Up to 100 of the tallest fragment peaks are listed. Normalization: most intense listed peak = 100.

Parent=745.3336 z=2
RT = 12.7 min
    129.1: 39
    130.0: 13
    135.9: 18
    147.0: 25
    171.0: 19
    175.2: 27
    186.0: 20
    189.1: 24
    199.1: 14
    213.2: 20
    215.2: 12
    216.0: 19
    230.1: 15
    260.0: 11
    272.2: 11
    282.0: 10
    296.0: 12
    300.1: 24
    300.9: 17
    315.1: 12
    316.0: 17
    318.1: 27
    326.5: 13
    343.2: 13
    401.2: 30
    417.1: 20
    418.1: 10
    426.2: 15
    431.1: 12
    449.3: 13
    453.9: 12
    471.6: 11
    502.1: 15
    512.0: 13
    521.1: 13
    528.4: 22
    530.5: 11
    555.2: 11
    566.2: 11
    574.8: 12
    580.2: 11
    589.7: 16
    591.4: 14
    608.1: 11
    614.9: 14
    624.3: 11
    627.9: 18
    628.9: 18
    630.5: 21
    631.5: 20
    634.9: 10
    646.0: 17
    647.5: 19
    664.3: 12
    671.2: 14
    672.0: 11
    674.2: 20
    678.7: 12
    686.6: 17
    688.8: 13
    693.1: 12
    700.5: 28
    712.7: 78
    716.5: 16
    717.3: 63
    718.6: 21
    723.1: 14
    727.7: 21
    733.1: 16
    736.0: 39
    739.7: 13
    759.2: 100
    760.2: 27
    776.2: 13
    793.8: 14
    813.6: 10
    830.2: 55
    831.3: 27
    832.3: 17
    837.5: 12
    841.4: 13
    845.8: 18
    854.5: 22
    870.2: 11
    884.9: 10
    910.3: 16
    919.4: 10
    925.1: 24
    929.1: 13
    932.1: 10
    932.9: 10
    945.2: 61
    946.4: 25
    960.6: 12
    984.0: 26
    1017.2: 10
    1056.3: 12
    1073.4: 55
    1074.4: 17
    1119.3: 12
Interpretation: TSEVQDAPC[+57.0215]TPER
Match probability: 0.99
Monoisotopic mass: 1488.6515 Da | Bond coverage: 9 of 12 | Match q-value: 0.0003 | Precursor neutral mass: 1488.653 Da
Fragment annotation:
| m/z | ion |
|---|---|
| 759.2 | y6 |
| 945.2 | y8 |
| 830.2 | y7 |
| 1073.4 | y9 |
| 736.0 | prec-H2O 2+ |
| 401.2 | y3 |
| 318.1 | b3 |
| 831.3 | y7 13C |
| 760.2 | y6 13C |
| 175.2 | y1 |
| 946.4 | y8 13C |
| 300.1 | b3-H2O |
| 189.1 | b2 |
| 417.1 | b4 |
| 171.0 | b2-H2O |
| 1074.4 | y9 13C |
| 502.1 | y4 |

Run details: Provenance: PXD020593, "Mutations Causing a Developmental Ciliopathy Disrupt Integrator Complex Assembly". Species in the dataset: Drosophila melanogaster and Homo sapiens. The sample: strain: S2. Digestion: trypsin. Source instrument: Orbitrap Fusion. Fragment tolerance: 0.5 m/z.